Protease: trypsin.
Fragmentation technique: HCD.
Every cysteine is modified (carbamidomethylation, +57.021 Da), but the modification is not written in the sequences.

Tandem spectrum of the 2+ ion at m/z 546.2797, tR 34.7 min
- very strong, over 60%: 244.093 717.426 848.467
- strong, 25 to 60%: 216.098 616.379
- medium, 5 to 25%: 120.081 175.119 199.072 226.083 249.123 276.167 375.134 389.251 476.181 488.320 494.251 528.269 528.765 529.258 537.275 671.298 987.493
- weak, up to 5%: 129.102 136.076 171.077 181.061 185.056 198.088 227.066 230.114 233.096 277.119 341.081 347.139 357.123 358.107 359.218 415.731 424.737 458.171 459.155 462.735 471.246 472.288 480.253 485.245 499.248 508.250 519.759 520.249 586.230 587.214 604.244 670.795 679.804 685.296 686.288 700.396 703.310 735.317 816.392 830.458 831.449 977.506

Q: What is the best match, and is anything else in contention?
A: NEMTQVITR [99%]

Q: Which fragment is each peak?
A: 175.119: y1+ | 276.167: y2+ | 389.251: y3+ | 488.320: y4+ | 616.379: y5+ | 717.426: y6+ | 359.218: y6++ | 848.467: y7+ | 424.737: y7++ | 977.506: y8+ | 244.093: b2+ | 375.134: b3+ | 476.181: b4+ | 604.244: b5+ | 703.310: b6+ | 816.392: b7+ | 700.396: y6-NH3+ | 830.458: y7-H2O+ | 415.731: y7-H2O++ | 480.253: y8-H2O++ | 226.083: b2-H2O+ | 227.066: b2-NH3+ | 357.123: b3-H2O+ | 358.107: b3-NH3+ | 458.171: b4-H2O+ | 459.155: b4-NH3+ | 586.230: b5-H2O+ | 587.214: b5-NH3+ | 685.296: b6-H2O+ | 686.288: b6-NH3+ | 216.098: a2+ | 347.139: a3+ | 537.275: p-H2O++ | 230.114: int TQ | 233.096: int MT

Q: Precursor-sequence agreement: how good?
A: Theoretical m/z 546.2793; mass error +0.7 ppm.